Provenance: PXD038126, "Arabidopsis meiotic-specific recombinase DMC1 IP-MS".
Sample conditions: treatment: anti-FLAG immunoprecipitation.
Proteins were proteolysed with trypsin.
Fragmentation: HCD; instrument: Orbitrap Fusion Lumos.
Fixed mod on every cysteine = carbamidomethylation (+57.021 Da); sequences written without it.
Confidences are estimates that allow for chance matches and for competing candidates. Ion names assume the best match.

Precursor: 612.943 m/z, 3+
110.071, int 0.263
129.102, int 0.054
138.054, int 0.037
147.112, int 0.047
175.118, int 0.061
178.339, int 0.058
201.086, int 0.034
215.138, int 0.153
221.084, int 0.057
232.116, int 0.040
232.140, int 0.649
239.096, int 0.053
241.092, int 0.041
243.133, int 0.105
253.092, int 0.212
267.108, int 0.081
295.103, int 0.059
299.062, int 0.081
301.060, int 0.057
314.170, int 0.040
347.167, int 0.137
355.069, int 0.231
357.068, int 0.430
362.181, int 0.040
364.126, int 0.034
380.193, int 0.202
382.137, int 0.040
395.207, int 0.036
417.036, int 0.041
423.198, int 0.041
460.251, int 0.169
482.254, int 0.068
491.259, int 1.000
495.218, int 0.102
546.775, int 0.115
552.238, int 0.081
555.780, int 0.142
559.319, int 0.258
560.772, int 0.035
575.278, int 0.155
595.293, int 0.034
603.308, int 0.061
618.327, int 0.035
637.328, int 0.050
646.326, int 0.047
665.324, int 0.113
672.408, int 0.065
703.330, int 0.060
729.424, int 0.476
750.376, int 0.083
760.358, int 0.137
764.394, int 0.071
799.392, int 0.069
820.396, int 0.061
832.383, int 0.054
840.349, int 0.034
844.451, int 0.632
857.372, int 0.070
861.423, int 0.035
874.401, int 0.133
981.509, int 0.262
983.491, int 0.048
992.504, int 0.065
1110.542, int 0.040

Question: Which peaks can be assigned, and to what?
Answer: y1 (175.118), y2 (232.140), AIE internal (314.170), y3 (347.167), y4 (460.251), y5 (575.278), a6 (618.327), b6 (646.326), y6 (703.330), y7 (760.358), b8 (832.383), y8-NH3 (857.372), y8 (874.401)

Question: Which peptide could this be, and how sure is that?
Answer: AM[+15.9949]KDAIEGMNGQDLDGR, good

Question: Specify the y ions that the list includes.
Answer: y1, y2, y3, y4, y5, y6, y7 and y8.

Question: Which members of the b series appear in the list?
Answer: b6 and b8.

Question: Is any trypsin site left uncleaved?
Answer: Yes: after K3 (1 in all).

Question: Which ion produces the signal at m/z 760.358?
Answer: m/z 760.358 corresponds to y7, i.e. the last 7 residues (GQDLDGR), charge 1+.